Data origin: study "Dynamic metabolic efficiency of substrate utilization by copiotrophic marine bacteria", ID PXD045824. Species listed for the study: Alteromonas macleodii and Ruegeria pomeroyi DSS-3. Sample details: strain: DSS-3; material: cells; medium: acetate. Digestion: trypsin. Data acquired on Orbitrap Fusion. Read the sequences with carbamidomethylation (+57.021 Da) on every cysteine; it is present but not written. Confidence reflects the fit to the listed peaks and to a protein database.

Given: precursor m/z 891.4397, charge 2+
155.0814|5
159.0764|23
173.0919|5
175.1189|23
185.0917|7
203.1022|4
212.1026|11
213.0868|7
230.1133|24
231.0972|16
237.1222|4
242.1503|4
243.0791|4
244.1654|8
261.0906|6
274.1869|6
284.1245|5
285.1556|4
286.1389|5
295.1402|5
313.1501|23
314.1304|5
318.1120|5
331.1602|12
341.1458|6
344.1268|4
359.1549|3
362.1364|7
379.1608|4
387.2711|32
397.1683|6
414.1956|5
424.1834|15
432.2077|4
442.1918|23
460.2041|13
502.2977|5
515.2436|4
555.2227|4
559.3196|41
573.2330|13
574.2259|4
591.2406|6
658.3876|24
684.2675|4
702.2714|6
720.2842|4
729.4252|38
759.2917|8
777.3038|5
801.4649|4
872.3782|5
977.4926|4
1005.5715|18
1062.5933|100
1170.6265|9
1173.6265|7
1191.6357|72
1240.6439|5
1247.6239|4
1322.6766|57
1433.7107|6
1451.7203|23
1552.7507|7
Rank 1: TGATEMEGIYAVGDIVR (near certain)
Mods: none | Formula: C76H124N20O27S | Monoisotopic mass: 1780.8665 Da | Error: -1.0 ppm | Explained intensity: 85% | Cleavages seen: 14 of 16 | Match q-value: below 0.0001 | Protein: Glutamate synthase, small subunit (gltD, Q5LLZ4) | Position in protein: 429-445 | Measured neutral mass: 1780.865 Da
What each peak is: 1062.5933 is y10 | 1191.6357 is y11 | 1322.6766 is y12 | 559.3196 is y5 | 729.4252 is y7 | 387.2711 is y3 | 230.1133 is b3 | 658.3876 is y6 | 159.0764 is b2 | 313.1501 is b4-H2O | 442.1918 is b5-H2O | 1451.7203 is y13 | 175.1189 is y1 | 1005.5715 is y9 | 231.0972 is internal TE | 573.2330 is b6-H2O | 460.2041 is b5 | 331.1602 is b4 | 212.1026 is b3-H2O | 759.2917 is b8-H2O | 213.0868 is internal TE-H2O | 1173.6265 is y11-H2O | 362.1364 is internal TEM | 261.0906 is internal EM | 274.1869 is y2 | 702.2714 is b7-H2O | 591.2406 is b6 | 1433.7107 is y13-H2O | 318.1120 is internal MEG | 502.2977 is y4 | 173.0919 is internal AT | 872.3782 is b9-H2O | 777.3038 is b8 | 286.1389 is internal GDI | 155.0814 is internal AT-H2O | 432.2077 is a5 | 720.2842 is b7 | 203.1022 is internal TE-CO | 243.0791 is internal EM-H2O | 344.1268 is internal TEM-H2O | 359.1549 is internal GATE